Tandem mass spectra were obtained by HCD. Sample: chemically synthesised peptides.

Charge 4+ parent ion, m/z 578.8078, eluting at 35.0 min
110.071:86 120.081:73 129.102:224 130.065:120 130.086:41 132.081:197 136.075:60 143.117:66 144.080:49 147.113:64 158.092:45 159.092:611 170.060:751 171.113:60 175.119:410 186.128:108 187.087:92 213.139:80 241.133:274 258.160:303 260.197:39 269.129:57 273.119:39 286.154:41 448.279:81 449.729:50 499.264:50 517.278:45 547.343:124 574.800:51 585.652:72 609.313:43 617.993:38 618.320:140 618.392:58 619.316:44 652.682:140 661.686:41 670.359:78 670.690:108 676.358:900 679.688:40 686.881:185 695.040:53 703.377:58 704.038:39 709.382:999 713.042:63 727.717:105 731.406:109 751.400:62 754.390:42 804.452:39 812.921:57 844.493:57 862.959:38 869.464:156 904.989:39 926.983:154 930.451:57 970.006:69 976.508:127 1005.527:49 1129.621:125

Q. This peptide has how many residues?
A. 20 residues long.

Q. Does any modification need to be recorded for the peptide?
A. No, nothing to report.

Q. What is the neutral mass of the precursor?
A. Neutral mass: 2311.202 Da; formula: (m/z − 1.00728) × 4.

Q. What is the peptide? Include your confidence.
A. {"WVASNPRESRPSTLLTNLDR": "99%"}

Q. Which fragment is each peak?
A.
143.12,VA-CO internal
158.09,y1-NH3
159.09,Imm-W
171.11,VA internal
175.12,y1
258.16,a2
273.12,y2-NH3
286.15,b2
499.26,y4-H2O
517.28,y4
585.65,y15³⁺
618.32,y5
652.68,y17³⁺
676.36,y18³⁺
686.88,y12²⁺
709.38,y19³⁺
731.41,y6
751.40,y13²⁺
844.49,y7
869.46,y15-NH3²⁺
970.01,y17-NH3²⁺
1005.53,y18-NH3²⁺
1129.62,y10

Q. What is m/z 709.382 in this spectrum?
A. The annotation at m/z 709.382 is y19³⁺, which stands for the last 19 residues (VASNPRESRPSTLLTNLDR), charge 3+.

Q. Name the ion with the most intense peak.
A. The ion y19³⁺ accounts for m/z 709.382: the last 19 residues (VASNPRESRPSTLLTNLDR), charge 3+.

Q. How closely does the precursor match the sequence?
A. Theoretical m/z = 578.8081, thus error = -0.5 ppm.

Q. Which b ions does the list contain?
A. b2.